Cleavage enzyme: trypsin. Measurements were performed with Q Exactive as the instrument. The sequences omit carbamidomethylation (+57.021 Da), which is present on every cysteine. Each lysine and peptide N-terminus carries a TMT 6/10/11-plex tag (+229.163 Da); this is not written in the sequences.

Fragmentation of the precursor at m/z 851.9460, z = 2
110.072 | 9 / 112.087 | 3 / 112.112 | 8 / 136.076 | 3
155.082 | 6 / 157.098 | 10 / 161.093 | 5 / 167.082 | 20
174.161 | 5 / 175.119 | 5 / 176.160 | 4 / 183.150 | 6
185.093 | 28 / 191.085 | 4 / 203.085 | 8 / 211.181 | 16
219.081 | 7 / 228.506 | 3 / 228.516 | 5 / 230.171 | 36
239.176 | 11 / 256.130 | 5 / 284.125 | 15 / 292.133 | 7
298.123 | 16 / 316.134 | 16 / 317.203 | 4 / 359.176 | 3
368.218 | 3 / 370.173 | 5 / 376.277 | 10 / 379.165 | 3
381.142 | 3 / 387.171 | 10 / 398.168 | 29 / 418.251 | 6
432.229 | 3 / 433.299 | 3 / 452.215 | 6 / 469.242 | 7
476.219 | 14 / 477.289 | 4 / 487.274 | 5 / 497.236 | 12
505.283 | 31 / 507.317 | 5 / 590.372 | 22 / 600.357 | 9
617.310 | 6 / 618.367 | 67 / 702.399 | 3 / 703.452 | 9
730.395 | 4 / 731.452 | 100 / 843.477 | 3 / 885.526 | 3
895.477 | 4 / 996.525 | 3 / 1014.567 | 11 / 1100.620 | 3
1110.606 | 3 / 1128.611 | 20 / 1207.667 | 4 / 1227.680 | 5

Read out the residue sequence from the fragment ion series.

Neutral mass 1701.877 Da (precursor m/z 851.9460, 2+).

Here is the y series, read from the C-terminus and starting from water plus a proton (19.018):
y2 161.093: +142.075 = a mass that would fit A + A
y3 292.133: +131.040 = M
y4 379.165: +87.032 = S
y5 476.219: +97.054 = P
Between the last y ion and the whole peptide (MH+): 1226.67 = a gap of unknown composition

b series read N-terminus first; origin at a proton (1.007):
b1 317.203: +316.196 = S with the terminal +229.16
b2 418.251: +101.048 = T
b3 505.283: +87.032 = S
b4 618.367: +113.084 = L/I
b5 731.452: +113.085 = L/I
b7 885.526: +154.074 = possibly G + P (order not shown)
b8 1014.567: +129.041 = E
b9 1128.611: +114.044 = N
b10 1227.680: +99.069 = V

That gives STSLL[gap 154.074]ENVPSM[gap 142.075]; these steps do not settle the rest. L is written for L/I.

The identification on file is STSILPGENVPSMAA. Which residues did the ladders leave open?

PG accounts for the 154.074 gap (calc. 154.074).
AA accounts for the 142.075 gap (calc. 142.074).
Its calculated mass is 1701.881 Da, and the precursor gives 1701.877.

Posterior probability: 0.99
Peak identities: 155.08 = int. PG | 157.10 = int. PS-CO | 161.09 = y2 | 167.08 = int. PS-H2O | 185.09 = int. PS | 191.09 = int. SM-CO | 203.09 = int. MA | 219.08 = int. SM | 230.17 = cleaved tag | 284.13 = int. PGE | 292.13 = y3 | 298.12 = int. PSM-H2O | 316.13 = int. PSM | 317.20 = b1 | 379.17 = y4 | 387.17 = int. PSMA | 398.17 = int. PGEN | 418.25 = b2 | 476.22 = y5 | 477.29 = a3 | 487.27 = b3-H2O | 497.24 = int. PGENV | 505.28 = b3 | 590.37 = a4 | 600.36 = b4-H2O | 618.37 = b4 | 703.45 = a5 | 731.45 = b5 | 885.53 = b7 | 1014.57 = b8 | 1100.62 = a9 | 1110.61 = b9-H2O | 1128.61 = b9 | 1227.68 = b10